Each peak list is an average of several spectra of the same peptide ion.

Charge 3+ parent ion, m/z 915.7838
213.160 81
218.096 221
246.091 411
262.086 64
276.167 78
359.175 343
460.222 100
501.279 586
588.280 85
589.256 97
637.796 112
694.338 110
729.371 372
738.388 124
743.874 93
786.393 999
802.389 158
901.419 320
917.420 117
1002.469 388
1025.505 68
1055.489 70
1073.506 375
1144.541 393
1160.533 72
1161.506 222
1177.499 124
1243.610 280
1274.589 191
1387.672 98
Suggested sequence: NMITGAAQMDGAILV[Oxidation]VAATDGPMPQTR (prob. 99%)
Monoisotopic mass: 2744.3296 Da
Explained intensity: 82%
Order not fixed by the main ion series: N1-M2, G5-A6, A7-A12, P22-M23, P24-Q25, T26-R27
Identified fragments: 276.167 (y2 +TR) | 501.279 (y4 +PQ) | 729.371 (y6 +PM) | 786.393 (y7 +G) | 901.419 (y8 +D) | 1002.469 (y9 +T) | 1073.506 (y10 +A) | 1144.541 (y11 +A) | 1243.610 (y12 +V) | 246.091 (b2 +NM) | 359.175 (b3 +I) | 460.222 (b4 +T) | 588.280 (b6 +GA) | 1161.506 (b12) | 1274.589 (b13 +I) | 1387.672 (b14 +L) | 1055.489 (y10-H2O) | 218.096 (a2)

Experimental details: The sample was taken from Escherichia coli. Frag. method: HCD.